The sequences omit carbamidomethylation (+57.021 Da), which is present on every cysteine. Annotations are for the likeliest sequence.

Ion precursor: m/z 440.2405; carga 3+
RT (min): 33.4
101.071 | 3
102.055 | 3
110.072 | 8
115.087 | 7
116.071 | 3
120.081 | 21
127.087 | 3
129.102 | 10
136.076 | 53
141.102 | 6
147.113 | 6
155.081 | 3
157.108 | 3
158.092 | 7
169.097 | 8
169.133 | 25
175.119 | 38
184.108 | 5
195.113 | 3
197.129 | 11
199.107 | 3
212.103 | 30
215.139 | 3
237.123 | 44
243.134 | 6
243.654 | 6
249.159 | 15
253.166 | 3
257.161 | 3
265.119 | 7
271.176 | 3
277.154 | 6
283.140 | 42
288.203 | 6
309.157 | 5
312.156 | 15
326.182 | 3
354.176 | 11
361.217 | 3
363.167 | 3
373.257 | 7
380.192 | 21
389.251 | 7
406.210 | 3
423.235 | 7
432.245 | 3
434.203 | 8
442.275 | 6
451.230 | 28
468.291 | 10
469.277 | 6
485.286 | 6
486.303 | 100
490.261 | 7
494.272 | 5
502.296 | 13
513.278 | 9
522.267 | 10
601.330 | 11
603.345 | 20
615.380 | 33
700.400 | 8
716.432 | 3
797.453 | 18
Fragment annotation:
ion	m/z
y1	175.119
y2	288.203
y3	389.251
y4	486.303
y4^2+	243.654
y5	601.330
y6	700.400
y7	797.453
b2	169.097
b4	380.192
b5	451.230
b6	522.267
y1-H2O	157.108
y1-NH3	158.092
y2-NH3	271.176
y4-H2O	468.291
y4-NH3	469.277
b4-NH3	363.167
b5-NH3	434.203
a2	141.102
a5	423.235
a6	494.272
internal APN	283.140
internal PVD	312.156
internal APNA	354.176
Best hit: PAPNAAPVDPTLR
Certainty: very high, 99%
Modified residues: none
Chemical formula: C58H95N17O18
Error: -3.4 ppm
Source protein: Parafibromin (CDC73, Q6P1J9)
Protein positions: 269-281
Neutral mass: 1317.700 Da

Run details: The biological material was derived from Homo sapiens. Conditions of this sample: strain: primary human umbilical vein endothelial cells (HUVEC); material: cells; extract: nuclear protein fraction; treatment: untreated control; method: Q Exactive, data-dependent label-free. The enzyme used for digestion was trypsin. Fragmentation type: HCD.